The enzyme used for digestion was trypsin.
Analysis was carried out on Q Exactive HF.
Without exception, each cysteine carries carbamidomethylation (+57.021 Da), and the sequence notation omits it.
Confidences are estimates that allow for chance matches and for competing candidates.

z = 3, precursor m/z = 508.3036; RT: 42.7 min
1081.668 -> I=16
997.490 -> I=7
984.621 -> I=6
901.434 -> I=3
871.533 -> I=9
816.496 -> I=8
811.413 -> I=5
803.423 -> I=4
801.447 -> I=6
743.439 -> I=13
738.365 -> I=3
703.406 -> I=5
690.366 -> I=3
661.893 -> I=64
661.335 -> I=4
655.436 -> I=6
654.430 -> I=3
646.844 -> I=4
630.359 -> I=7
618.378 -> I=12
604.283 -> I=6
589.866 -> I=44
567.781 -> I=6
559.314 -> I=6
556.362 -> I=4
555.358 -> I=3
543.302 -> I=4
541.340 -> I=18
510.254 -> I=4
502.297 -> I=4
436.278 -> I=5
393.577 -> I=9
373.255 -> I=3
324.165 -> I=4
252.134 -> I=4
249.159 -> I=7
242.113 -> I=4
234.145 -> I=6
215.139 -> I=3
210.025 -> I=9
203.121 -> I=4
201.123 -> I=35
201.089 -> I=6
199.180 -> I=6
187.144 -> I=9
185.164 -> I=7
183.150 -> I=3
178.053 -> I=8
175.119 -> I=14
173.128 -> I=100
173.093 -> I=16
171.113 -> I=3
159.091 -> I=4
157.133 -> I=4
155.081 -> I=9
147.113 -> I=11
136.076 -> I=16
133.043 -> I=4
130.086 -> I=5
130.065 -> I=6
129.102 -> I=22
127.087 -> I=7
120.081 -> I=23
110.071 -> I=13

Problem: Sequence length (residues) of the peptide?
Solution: Peptide length = 14 residues.

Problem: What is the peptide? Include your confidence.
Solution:
* SLSGPPLKLQEVVR: 0.99

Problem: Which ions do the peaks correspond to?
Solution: 173.128 is a(2)+; 661.893 is y(12)++; 589.866 is y(10)++; 201.123 is b(2)+; 541.340 is y(9)++; 1081.668 is y(9)+; 175.119 is y(1)+; 743.439 is y(6)+; 618.378 is y(11)++; 871.533 is y(7)+; 155.081 is int GP; 630.359 is y(5)+; 127.087 is int GP-CO; 984.621 is y(8)+; 502.297 is y(4)+; 242.113 is int SGP; 252.134 is int GPP; 373.255 is y(3)+